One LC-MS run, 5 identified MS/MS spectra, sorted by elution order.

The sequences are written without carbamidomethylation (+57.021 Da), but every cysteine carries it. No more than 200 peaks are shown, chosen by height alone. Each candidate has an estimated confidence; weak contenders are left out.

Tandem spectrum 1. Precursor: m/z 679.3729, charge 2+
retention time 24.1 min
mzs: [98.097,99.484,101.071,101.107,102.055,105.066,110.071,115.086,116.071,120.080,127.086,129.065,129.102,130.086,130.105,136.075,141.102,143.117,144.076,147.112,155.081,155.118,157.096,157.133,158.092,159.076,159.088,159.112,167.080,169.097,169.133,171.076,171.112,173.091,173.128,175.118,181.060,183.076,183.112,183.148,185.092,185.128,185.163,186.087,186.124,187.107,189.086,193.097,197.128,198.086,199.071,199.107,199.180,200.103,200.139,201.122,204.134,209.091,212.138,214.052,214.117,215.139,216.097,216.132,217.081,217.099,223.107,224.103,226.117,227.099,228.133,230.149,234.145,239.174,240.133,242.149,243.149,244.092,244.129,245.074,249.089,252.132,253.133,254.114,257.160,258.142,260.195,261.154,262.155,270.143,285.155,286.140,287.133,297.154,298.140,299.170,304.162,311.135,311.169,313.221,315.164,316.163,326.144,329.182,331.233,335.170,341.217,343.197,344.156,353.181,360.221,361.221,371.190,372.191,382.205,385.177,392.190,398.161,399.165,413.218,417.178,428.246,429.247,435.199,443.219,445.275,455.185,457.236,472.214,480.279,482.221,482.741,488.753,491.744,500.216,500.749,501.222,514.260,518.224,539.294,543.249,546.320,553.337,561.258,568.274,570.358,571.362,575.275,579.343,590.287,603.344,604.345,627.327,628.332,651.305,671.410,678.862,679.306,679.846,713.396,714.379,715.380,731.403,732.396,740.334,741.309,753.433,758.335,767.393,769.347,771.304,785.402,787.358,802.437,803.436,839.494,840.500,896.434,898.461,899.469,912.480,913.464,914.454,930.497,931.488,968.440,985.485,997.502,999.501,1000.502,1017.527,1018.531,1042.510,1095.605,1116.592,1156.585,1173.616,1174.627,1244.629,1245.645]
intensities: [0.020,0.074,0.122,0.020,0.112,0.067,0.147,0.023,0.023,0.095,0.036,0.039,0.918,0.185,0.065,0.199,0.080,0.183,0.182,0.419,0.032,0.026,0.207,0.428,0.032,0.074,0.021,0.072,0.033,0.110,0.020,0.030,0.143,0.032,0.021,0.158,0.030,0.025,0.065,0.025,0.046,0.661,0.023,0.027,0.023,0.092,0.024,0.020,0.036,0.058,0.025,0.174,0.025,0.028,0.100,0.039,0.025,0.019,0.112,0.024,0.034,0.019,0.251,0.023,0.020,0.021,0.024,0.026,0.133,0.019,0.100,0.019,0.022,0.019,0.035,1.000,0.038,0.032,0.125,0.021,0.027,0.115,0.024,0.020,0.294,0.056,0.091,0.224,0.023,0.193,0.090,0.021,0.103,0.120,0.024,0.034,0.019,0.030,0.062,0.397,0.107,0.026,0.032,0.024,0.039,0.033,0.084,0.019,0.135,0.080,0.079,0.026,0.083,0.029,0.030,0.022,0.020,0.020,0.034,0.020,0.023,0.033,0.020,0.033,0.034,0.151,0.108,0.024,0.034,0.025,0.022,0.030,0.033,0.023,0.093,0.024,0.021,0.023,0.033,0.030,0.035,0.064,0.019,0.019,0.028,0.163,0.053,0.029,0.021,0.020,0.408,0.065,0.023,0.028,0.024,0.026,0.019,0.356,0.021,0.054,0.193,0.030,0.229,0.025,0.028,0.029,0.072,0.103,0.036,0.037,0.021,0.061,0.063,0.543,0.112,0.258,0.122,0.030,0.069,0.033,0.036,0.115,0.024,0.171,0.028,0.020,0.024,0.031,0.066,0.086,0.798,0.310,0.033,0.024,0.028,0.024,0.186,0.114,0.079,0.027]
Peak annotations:
- y1 +K, 147.112
- y2 +I, 260.195
- y3 +A, 331.233
- y4 +N, 445.275
- y5 +T, 546.320
- y6 +G, 603.344
- y7 +Q, 731.403
- y8 +A, 802.437
- y9 +Q, 930.497
- y10 +S, 1017.527
- y11 +V, 1116.592
- y12 +G, 1173.616
- b2 +IA, 185.128
- b3 +G, 242.149
- b4 +V, 341.217
- b5 +S, 428.246
- b10, 913.464
- y1-H2O, 129.102
- y1-NH3, 130.086
- y3-H2O, 313.221
- y7-H2O, 713.396
- y7-NH3, 714.379
- y9-H2O, 912.480
- y9-NH3²⁺, 457.236
- y10-NH3, 1000.502
- y10-NH3²⁺, 500.749
- y12-NH3, 1156.585
- a2, 157.133
- internal AG, 129.065
- internal GV, 157.096
- internal QG-CO, 158.092
- internal GT, 159.076
- internal VS-CO, 159.112
- internal VS-H2O, 169.097
- internal QG, 186.087
- internal VS, 187.107
- internal SQ-H2O, 198.086
- internal QA, 200.103
- internal SQ, 216.097
- internal GVS-H2O, 226.117
- internal AGV, 228.133
- internal GVS, 244.129
- internal SQA, 287.133
- internal VSQ-H2O, 297.154
- internal NAI, 299.170
- internal VSQ, 315.164
- internal GTNA, 344.156
- imm Q, 101.071
- imm K, 101.107
- y1-H2O iso1, 130.105
- internal SQ iso1, 217.099
- b3 iso1, 243.149
- b5 iso1, 429.247
- y6 iso1, 604.345
- y7-NH3 iso1, 715.380
- y8 iso1, 803.436
- y10 iso1, 1018.531
- y12 iso1, 1174.627
Candidates, best first:
1) IAGVSQAQGTNAIK (very strong)
Modified residues: none; Calculated monoisotopic mass: 1356.7361 Da; Mass error: -3.6 ppm; Matched intensity: 57%; Bond coverage: 12 of 13; Protein: N-acetyltransferase domain-containing protein (PTTT1_LOCUS32691, A0A8J9TR79); Neutral mass: 1356.731 Da

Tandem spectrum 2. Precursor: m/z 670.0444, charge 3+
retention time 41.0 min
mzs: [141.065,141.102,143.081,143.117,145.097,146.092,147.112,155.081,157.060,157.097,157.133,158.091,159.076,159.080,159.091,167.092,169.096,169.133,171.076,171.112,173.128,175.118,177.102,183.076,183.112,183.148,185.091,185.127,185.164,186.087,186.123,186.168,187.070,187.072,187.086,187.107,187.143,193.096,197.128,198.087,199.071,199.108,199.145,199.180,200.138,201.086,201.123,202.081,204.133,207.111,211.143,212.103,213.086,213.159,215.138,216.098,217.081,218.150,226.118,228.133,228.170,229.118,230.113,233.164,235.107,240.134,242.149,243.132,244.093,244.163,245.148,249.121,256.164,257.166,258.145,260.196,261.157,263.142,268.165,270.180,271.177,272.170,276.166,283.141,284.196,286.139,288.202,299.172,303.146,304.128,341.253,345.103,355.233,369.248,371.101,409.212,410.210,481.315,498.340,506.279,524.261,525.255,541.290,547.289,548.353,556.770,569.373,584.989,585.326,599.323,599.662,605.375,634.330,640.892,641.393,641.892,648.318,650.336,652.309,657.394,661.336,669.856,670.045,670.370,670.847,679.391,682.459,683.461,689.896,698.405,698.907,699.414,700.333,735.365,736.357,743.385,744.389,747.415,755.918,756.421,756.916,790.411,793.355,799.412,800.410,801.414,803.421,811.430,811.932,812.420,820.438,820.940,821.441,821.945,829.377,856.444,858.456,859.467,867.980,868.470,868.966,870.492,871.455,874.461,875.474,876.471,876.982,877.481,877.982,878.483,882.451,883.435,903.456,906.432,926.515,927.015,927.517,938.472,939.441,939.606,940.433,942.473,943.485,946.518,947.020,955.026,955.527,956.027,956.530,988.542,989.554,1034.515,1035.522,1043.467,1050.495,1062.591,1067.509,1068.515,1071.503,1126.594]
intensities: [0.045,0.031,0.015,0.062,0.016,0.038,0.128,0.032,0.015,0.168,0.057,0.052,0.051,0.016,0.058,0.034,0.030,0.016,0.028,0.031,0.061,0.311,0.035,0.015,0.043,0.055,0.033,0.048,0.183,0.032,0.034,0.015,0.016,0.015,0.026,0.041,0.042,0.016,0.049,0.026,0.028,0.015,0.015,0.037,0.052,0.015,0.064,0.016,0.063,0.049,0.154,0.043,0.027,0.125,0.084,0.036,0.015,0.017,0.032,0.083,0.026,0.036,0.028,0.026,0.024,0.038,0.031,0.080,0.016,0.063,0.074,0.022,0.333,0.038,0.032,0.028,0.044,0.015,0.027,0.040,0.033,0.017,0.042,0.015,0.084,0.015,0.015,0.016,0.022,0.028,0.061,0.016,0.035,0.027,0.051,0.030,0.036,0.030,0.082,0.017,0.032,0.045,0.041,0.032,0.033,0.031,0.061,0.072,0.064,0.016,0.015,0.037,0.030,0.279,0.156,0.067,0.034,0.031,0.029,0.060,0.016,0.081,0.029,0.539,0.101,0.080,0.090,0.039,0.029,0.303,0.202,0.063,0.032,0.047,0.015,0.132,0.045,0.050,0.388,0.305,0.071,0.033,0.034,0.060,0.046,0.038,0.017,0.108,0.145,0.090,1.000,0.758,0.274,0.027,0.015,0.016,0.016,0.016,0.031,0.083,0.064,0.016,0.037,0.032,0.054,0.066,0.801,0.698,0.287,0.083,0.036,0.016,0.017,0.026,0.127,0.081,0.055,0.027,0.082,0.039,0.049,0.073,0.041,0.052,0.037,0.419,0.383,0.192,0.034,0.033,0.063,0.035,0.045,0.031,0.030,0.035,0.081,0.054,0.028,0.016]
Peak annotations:
- y1 +R, 175.118
- y2 +L, 288.202
- y4 +PL, 498.340
- y5 +A, 569.373
- y6 +I, 682.459
- y9²⁺ +RKE, 548.353
- y10²⁺ +N, 605.375
- y11²⁺ +A, 640.892
- y12²⁺ +D, 698.405
- y13²⁺ +D, 755.918
- y14²⁺ +E, 820.438
- y15²⁺ +I, 876.982
- y15³⁺, 584.989
- y16²⁺ +V, 926.515
- y17²⁺ +G, 955.026
- b2 +VG, 157.097
- b3 +V, 256.164
- b4 +I, 369.248
- y1-NH3, 158.091
- y2-NH3, 271.177
- y4-NH3, 481.315
- y12-NH3²⁺, 689.896
- y14-H2O²⁺, 811.430
- y14-NH3²⁺, 811.932
- y15-H2O²⁺, 867.980
- y15-NH3²⁺, 868.470
- y17-NH3²⁺, 946.518
- a3, 228.170
- a4, 341.253
- precursor³⁺, 670.045
- internal AP-CO, 141.102
- internal IA-CO, 157.133
- internal DA-CO, 159.076
- internal AP, 169.096
- internal PL-CO, 183.148
- internal IA, 185.127
- internal VI-CO, 185.164
- internal AN, 186.087
- internal DA, 187.070
- internal PL, 211.143
- internal VI, 213.159
- internal IE-CO, 215.138
- internal KE-H2O, 240.134
- internal IE, 243.132
- internal KE, 258.145
- internal GVI, 270.180
- internal VI-CO iso1, 186.168
- b3 iso1, 257.166
- y15³⁺ iso1, 585.326
- y11²⁺ iso1, 641.393
- y11²⁺ iso2, 641.892
- y6 iso1, 683.461
- y12²⁺ iso1, 698.907
- y12²⁺ iso2, 699.414
- y13²⁺ iso1, 756.421
- y13²⁺ iso2, 756.916
- y14²⁺ iso1, 820.940
- y14²⁺ iso2, 821.441
- y14²⁺ iso3, 821.945
- y15-NH3²⁺ iso1, 868.966
- y15²⁺ iso1, 877.481
- y15²⁺ iso2, 877.982
- y15²⁺ iso3, 878.483
- y16²⁺ iso1, 927.015
- y16²⁺ iso2, 927.517
- y17-NH3²⁺ iso1, 947.020
- y17²⁺ iso1, 955.527
- y17²⁺ iso2, 956.027
- y17²⁺ iso3, 956.530
Candidates, best first:
1) VGVIEDDANRKEIAPLLR (very strong)
Modified residues: none; Calculated monoisotopic mass: 2007.1113 Da; Mass error: +0.0 ppm; Matched intensity: 65%; Bond coverage: 14 of 17; Protein: Heat shock protein Hsp90 (HSP90, B7GEF7); Neutral mass: 2007.111 Da

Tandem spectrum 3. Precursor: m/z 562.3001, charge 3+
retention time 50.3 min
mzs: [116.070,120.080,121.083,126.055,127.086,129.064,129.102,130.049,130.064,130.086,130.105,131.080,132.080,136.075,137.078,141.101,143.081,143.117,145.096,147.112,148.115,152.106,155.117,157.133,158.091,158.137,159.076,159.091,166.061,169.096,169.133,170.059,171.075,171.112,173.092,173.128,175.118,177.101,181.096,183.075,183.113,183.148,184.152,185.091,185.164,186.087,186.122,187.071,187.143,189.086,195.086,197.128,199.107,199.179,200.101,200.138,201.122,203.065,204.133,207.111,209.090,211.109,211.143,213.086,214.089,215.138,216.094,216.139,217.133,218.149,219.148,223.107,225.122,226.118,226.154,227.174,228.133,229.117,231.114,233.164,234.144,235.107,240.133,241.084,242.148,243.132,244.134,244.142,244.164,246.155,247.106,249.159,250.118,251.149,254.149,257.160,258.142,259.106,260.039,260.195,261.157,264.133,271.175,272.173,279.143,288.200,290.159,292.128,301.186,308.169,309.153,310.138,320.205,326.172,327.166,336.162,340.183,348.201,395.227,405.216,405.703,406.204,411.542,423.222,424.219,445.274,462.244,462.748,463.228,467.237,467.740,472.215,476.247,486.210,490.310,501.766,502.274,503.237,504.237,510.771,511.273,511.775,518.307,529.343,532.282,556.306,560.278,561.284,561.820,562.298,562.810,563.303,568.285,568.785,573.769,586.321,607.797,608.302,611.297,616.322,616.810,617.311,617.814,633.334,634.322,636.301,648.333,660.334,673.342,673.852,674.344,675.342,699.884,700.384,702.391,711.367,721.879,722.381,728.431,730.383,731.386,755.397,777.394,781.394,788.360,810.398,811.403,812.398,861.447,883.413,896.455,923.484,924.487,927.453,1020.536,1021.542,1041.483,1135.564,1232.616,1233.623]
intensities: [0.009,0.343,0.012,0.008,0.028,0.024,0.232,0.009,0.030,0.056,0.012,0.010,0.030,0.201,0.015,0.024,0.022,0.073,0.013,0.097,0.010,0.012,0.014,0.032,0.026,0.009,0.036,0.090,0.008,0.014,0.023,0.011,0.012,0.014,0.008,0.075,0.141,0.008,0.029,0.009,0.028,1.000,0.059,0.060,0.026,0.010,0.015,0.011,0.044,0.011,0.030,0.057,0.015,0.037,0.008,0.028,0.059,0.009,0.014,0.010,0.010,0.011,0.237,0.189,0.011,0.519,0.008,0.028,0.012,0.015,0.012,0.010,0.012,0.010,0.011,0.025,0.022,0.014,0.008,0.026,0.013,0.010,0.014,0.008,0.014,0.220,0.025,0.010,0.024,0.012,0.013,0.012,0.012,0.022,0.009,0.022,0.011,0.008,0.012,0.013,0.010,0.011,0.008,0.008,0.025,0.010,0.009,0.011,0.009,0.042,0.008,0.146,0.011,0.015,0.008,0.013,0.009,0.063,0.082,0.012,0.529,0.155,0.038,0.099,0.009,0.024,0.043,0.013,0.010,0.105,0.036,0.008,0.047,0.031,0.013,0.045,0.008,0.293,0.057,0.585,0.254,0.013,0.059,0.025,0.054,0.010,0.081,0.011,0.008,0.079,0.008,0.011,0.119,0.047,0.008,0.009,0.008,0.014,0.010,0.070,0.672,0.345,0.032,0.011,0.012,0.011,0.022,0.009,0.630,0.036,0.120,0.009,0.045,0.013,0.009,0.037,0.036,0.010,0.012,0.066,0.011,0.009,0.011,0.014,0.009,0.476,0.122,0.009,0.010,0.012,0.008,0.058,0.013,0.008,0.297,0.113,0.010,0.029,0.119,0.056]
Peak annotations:
- y1 +R, 175.118
- y2 +A, 246.155
- y4 +PC, 503.237
- y5 +L, 616.322
- y6 +G, 673.342
- y7 +H, 810.398
- y7²⁺, 405.703
- y8 +I, 923.484
- y8²⁺, 462.244
- y9 +P, 1020.536
- y9²⁺, 510.771
- y10 +D, 1135.564
- y10²⁺, 568.285
- y11 +P, 1232.616
- y11²⁺, 616.810
- y13²⁺ +PI, 721.879
- b2 +LE, 243.132
- b3 +P, 340.183
- y1-NH3, 158.091
- y4-NH3, 486.210
- y11-NH3²⁺, 608.302
- y14-H2O²⁺, 777.394
- b2-H2O, 225.122
- b13-H2O²⁺, 711.367
- a2, 215.138
- precursor³⁺, 562.298
- internal GL-CO, 143.117
- internal GL, 171.112
- internal PI-CO, 183.148
- internal PD-CO, 185.091
- internal HG, 195.086
- internal PI, 211.143
- internal PD, 213.086
- internal IH, 251.149
- internal IHG, 308.169
- internal PDP, 310.138
- internal IPD, 326.172
- internal PIH, 348.201
- internal PIPD, 423.222
- internal DPIH, 463.228
- internal PIHGL, 518.307
- internal PDPIH, 560.278
- internal PI-CO iso1, 184.152
- internal PD iso1, 214.089
- a2 iso1, 216.139
- b2 iso1, 244.134
- y7²⁺ iso1, 406.204
- y8²⁺ iso1, 462.748
- y4 iso1, 504.237
- y9²⁺ iso1, 511.273
- y9²⁺ iso2, 511.775
- internal PDPIH iso1, 561.284
- y10²⁺ iso1, 568.785
- y11²⁺ iso1, 617.311
- y11²⁺ iso2, 617.814
- y6 iso1, 674.344
- y6 iso2, 675.342
- y13²⁺ iso1, 722.381
- y7 iso1, 811.403
- y8 iso1, 924.487
- y9 iso1, 1021.542
- y11 iso1, 1233.623
Candidates, best first:
1) LEPIPDPIHGLPCAR (very strong)
Modified residues: only the fixed ones; Calculated monoisotopic mass: 1683.8767 Da; Mass error: +1.1 ppm; Matched intensity: 72%; Bond coverage: 12 of 14; Protein: Galactose oxidase (PTTT1_LOCUS2844, A0A8J9X0B7); Neutral mass: 1683.878 Da

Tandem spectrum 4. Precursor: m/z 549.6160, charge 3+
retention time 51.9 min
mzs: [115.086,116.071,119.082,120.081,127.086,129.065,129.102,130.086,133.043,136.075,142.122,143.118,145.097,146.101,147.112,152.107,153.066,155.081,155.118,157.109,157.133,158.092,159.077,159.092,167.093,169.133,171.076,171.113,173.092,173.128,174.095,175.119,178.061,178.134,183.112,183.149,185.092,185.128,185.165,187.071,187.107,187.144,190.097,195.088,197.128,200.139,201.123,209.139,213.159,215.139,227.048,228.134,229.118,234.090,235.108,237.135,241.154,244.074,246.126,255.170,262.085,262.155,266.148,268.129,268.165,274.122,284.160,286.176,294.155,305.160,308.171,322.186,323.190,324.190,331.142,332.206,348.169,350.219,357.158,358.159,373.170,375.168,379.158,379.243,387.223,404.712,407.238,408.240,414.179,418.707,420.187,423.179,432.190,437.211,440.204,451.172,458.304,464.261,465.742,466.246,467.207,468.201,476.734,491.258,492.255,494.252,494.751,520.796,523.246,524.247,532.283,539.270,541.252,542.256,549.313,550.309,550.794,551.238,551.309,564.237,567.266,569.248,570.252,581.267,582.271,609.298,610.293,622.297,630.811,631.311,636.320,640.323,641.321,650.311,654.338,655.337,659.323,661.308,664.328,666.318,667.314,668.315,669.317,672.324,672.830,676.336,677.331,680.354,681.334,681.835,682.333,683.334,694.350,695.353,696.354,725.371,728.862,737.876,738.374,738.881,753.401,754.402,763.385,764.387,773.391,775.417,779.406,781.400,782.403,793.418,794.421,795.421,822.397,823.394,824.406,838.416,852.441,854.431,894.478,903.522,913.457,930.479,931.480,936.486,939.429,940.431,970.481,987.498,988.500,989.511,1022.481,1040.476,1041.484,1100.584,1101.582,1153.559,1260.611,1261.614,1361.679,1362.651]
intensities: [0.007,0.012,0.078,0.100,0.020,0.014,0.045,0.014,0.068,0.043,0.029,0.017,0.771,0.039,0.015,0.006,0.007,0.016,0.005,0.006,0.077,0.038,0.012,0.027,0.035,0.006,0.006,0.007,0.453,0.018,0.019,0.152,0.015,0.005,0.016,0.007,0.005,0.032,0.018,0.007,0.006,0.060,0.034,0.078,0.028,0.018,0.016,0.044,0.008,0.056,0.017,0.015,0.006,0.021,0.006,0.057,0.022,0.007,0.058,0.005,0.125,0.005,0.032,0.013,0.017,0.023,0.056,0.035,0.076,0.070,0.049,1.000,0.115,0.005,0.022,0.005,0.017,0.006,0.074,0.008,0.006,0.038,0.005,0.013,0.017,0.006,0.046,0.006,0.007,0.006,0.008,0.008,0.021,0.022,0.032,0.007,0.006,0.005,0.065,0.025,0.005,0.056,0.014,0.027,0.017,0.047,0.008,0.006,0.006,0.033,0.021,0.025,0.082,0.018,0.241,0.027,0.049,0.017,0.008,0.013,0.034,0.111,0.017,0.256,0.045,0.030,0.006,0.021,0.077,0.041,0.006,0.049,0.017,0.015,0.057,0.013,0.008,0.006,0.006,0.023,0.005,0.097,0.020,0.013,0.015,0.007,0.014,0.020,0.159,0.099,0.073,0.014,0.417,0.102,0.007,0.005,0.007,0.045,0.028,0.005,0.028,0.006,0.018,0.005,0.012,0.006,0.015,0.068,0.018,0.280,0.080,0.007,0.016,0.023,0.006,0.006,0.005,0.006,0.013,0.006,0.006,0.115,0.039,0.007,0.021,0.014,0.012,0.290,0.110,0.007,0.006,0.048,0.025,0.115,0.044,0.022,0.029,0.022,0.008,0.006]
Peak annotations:
- y1 +R, 175.119
- y2 +F, 322.186
- y3 +D, 437.211
- y4 +S, 524.247
- y5 +G, 581.267
- y6 +L, 694.350
- y7 +V, 793.418
- y8 +H, 930.479
- y8²⁺, 465.742
- y9 +G, 987.498
- y9²⁺, 494.252
- y10 +L, 1100.584
- y11 +C, 1260.611
- y11²⁺, 630.811
- y12²⁺ +T, 681.334
- y13²⁺ +I, 737.876
- y13³⁺, 492.255
- y14²⁺ +A, 773.391
- b2 +TA, 173.092
- b3 +I, 286.176
- b4 +T, 387.223
- y1-H2O, 157.109
- y1-NH3, 158.092
- y2-NH3, 305.160
- y3-NH3, 420.187
- y5-NH3, 564.237
- y6-H2O, 676.336
- y6-NH3, 677.331
- y8-NH3, 913.457
- y9-NH3, 970.481
- y11-NH3²⁺, 622.297
- y12-H2O²⁺, 672.324
- b2-H2O, 155.081
- b3-H2O, 268.165
- b8-H2O²⁺, 418.707
- a2, 145.097
- internal LG-CO, 143.118
- internal AI-CO, 157.133
- internal GH-CO, 167.093
- internal LG, 171.113
- internal AI, 185.128
- internal VL-CO, 185.165
- internal IT-CO, 187.144
- internal GH, 195.088
- internal IT-H2O, 197.128
- internal HV-CO, 209.139
- internal VL, 213.159
- internal IT, 215.139
- internal TC-CO, 234.090
- internal HV, 237.135
- internal TC-H2O, 244.074
- internal CL-CO, 246.126
- internal TC, 262.085
- internal CL, 274.122
- internal GHV, 294.155
- internal LGH, 308.171
- internal CLG, 331.142
- internal HVL, 350.219
- internal ITC-H2O, 357.158
- internal LGSD, 373.170
- internal ITC, 375.168
- internal LGHV, 407.238
- internal TCLG, 432.190
- internal CLGH, 468.201
- imm F, 120.081
- imm C(cam), 133.043
- a2 iso1, 146.101
- b2 iso1, 174.095
- y2 iso1, 323.190
- y2 iso2, 324.190
- internal ITC-H2O iso1, 358.159
- internal LGHV iso1, 408.240
- y8²⁺ iso1, 466.246
- y9²⁺ iso1, 494.751
- y5 iso1, 582.271
- y11²⁺ iso1, 631.311
- y12-H2O²⁺ iso1, 672.830
- y12²⁺ iso1, 681.835
- y12²⁺ iso2, 682.333
- y6 iso1, 695.353
- y6 iso2, 696.354
- y13²⁺ iso1, 738.374
- y13²⁺ iso2, 738.881
- y7 iso1, 794.421
- y7 iso2, 795.421
- y8 iso1, 931.480
- y9 iso1, 988.500
- y9 iso2, 989.511
- y10 iso1, 1101.582
- y11 iso1, 1261.614
Candidates, best first:
1) TAITCLGHVLGSDFR (very strong)
Modified residues: only the fixed ones; Calculated monoisotopic mass: 1645.8246 Da; Mass error: +0.9 ppm; Matched intensity: 75%; Bond coverage: 14 of 14; Protein: Proteasome alpha 1 subunit (PHATRDRAFT_53939, B7FRJ8); Neutral mass: 1645.826 Da

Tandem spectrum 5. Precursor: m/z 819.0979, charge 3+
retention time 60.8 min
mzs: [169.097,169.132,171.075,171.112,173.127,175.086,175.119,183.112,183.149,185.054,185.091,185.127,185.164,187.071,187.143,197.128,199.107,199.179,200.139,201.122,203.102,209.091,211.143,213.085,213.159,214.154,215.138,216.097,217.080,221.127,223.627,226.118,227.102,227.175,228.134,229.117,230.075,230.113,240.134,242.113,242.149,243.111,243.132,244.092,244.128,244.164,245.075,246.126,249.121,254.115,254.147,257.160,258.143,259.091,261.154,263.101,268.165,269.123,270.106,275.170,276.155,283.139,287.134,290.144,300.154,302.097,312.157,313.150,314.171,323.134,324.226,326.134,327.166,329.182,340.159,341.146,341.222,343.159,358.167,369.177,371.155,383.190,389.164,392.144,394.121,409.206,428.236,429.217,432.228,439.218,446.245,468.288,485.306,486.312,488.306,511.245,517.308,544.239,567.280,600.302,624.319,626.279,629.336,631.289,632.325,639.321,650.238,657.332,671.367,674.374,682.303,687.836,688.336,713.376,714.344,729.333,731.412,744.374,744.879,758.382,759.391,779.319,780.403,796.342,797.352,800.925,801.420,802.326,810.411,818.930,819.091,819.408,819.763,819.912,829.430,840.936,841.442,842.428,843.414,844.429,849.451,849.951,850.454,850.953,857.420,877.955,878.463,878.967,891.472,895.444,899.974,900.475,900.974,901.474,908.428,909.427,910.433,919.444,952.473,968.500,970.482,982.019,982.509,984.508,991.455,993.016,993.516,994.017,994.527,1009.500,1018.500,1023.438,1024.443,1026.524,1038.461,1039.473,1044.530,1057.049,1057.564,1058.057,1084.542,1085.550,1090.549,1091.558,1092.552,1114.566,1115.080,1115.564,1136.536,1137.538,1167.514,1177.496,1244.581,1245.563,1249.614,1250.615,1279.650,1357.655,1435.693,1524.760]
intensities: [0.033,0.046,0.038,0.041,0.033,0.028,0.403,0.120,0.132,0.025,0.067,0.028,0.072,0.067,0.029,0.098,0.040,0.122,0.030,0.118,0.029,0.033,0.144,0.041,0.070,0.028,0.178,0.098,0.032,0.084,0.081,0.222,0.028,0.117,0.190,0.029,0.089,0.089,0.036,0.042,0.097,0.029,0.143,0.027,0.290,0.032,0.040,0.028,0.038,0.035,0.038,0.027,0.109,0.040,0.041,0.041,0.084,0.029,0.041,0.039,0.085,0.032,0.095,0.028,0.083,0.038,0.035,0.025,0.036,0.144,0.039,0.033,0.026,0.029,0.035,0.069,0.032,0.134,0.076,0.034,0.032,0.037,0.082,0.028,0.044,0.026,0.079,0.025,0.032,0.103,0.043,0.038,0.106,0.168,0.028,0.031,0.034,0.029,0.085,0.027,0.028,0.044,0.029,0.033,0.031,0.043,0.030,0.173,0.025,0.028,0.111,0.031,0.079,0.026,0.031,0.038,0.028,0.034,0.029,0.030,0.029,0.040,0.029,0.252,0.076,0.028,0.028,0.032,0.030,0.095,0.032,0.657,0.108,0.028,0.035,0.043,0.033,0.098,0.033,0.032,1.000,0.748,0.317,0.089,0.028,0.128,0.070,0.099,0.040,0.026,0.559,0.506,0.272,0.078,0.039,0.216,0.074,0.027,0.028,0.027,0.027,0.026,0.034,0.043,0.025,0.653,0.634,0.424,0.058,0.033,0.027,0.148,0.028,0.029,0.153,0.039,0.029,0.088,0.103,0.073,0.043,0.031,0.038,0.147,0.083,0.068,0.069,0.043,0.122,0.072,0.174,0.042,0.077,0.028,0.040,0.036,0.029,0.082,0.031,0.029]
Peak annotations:
- y1 +R, 175.119
- y2 +D, 290.144
- y3 +R, 446.245
- y3²⁺, 223.627
- y9, 1044.530
- y11²⁺ +CG, 631.289
- y12²⁺ +L, 687.836
- y13²⁺ +I, 744.374
- y14²⁺ +I, 800.925
- y15²⁺ +P, 849.451
- y16²⁺ +T, 899.974
- y17²⁺ +W, 993.016
- y18²⁺ +K, 1057.049
- y19²⁺ +D, 1114.566
- b2 +LN, 228.134
- b3 +D, 343.159
- b5 +KW, 657.332
- b6 +T, 758.382
- b8 +PI, 968.500
- b16²⁺, 891.472
- y3-H2O, 428.236
- y3-NH3, 429.217
- y4-NH3, 544.239
- y7-NH3, 857.420
- y8-NH3, 970.482
- y9-H2O, 1026.524
- y10-NH3, 1084.542
- y11-NH3, 1244.581
- y12-NH3, 1357.655
- y15-NH3²⁺, 840.936
- y17-NH3²⁺, 984.508
- b3-NH3, 326.134
- b5-H2O, 639.321
- a2, 200.139
- a5, 629.336
- precursor³⁺, 819.091
- internal GLA, 242.149
- internal LAE, 314.171
- internal PII, 324.226
- y13²⁺ iso1, 744.879
- b6 iso1, 759.391
- y14²⁺ iso1, 801.420
- y15-NH3²⁺ iso1, 841.442
- y15²⁺ iso1, 849.951
- y15²⁺ iso2, 850.454
- y15²⁺ iso3, 850.953
- y16²⁺ iso1, 900.475
- y16²⁺ iso2, 900.974
- y16²⁺ iso3, 901.474
- y17²⁺ iso1, 993.516
- y17²⁺ iso2, 994.017
- y17²⁺ iso3, 994.527
- y10-NH3 iso1, 1085.550
Candidates, best first:
1) LNDKWTPIILCGGLAEIDRDR (strong)
Modified residues: only the fixed ones; Calculated monoisotopic mass: 2454.2689 Da; Mass error: +1.2 ppm; Matched intensity: 44%; Bond coverage: 14 of 20; Protein: ATP synthase epsilon chain, chloroplastic (atpE, A0T0D1); Neutral mass: 2454.272 Da

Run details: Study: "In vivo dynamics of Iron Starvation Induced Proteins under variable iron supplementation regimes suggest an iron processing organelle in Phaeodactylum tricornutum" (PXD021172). The material is from Phaeodactylum tricornutum. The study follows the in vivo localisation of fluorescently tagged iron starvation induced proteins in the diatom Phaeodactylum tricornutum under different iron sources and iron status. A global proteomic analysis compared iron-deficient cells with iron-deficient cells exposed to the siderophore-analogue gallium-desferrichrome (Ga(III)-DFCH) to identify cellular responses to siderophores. Proteolytic enzyme: trypsin. The mass spectrometer was Q Exactive Plus.